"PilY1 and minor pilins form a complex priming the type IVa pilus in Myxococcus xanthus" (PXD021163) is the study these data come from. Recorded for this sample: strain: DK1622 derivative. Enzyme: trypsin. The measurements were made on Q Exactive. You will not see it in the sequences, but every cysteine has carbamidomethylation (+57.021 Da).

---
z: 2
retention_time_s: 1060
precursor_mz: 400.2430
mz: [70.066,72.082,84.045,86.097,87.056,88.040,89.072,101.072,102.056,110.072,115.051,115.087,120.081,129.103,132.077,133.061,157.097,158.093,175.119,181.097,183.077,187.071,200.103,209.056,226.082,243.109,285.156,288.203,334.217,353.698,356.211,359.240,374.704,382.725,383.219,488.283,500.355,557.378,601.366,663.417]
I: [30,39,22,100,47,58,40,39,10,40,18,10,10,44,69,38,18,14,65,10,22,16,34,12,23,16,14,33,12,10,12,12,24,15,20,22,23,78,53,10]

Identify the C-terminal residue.
R = arginine.

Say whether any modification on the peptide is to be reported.
No reportable modification.

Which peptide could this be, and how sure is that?
NQGVLLR (prob. 98%)

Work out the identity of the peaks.
  175.119 y1
  288.203 y2
  500.355 y4
  557.378 y5
  243.109 b2
  158.093 y1-NH3
  226.082 b2-NH3
  87.056 a1
  285.156 int QGV
  72.082 Imm-V
  84.045 Imm-Q-NH3
  86.097 Imm-L/I
  101.072 Imm-Q

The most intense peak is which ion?
Peak at m/z 86.097, assigned Imm-L/I: the immonium ion of leucine or isoleucine.

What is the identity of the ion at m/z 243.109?
It is b2 at m/z 243.109: the first 2 residues (NQ), charge 1+.

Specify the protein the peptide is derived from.
L-lysine 2,3-aminomutase (MXAN_4699, Q1D3A8), residues 314 to 320.

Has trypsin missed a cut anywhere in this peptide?
No, none.